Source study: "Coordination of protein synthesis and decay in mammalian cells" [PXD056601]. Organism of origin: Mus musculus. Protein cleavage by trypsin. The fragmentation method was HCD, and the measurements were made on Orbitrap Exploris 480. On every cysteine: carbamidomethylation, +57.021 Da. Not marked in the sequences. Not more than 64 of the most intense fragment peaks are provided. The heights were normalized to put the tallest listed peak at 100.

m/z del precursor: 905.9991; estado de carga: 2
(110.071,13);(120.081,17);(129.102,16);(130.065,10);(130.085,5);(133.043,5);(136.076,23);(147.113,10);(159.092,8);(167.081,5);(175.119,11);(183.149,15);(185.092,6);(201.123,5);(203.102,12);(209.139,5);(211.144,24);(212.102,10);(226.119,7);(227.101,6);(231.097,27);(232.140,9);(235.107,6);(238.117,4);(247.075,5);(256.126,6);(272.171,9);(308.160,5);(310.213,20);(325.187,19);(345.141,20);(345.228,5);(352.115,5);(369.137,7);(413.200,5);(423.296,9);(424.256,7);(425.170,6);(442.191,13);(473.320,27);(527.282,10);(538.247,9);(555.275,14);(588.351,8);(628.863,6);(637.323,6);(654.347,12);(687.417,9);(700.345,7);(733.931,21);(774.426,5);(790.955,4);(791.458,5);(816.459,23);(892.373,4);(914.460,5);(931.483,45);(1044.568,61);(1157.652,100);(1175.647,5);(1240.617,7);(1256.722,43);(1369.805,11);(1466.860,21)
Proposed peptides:
1. TENPLVLIDEVDKIGR: 99%
PTMs: none
Elemental formula: C79H135N21O27
Calculated mass: 1809.9836 Da
Protein's organism: Mus musculus
Marked peaks: 1157.652: y10, 1044.568: y9, 931.483: y8, 1256.722: y11, 231.097: b2, 473.320: y4, 211.144: internal-PL, 816.459: y7, 733.931: y13²⁺, 1466.860: y13, 345.141: b3, 310.213: internal-PLV, 325.187: internal-NPL, 183.149: internal-PL-CO, 555.275: b5, 442.191: b4, 203.102: a2, 654.347: b6, 175.119: y1, 1369.805: y12, 527.282: a5, 212.102: internal-NP, 423.296: internal-PLVL, 232.140: y2, 538.247: b5-NH3, 687.417: y6, 588.351: y5, 424.256: internal-NPLV, 425.170: b4-NH3, 628.863: y11²⁺, 637.323: b6-NH3, 791.458: y14²⁺+i, 345.228: y3, 914.460: y8-NH3, 790.955: y14²⁺